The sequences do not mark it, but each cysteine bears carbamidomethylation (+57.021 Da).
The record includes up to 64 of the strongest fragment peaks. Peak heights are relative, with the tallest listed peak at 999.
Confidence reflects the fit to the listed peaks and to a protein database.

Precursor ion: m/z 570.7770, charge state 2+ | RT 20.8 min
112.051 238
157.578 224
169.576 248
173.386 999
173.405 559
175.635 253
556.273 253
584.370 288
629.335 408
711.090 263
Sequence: M(ox)NLHPLEDR [60%]; or anything else [40%]
Neutral mass: 1139.539 Da
Ions assigned:
y5	629.34

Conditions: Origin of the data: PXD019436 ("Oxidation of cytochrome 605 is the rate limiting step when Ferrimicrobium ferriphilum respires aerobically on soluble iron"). This sample is of Ferrimicrobium acidiphilum DSM 19497 origin. Sample conditions: run type: fraction series; strain: DSM 19497; material: cells; fraction: basic reverse phase fraction 07. Enzyme: trypsin. Mass spectrometer Orbitrap Fusion, fragmentation HCD.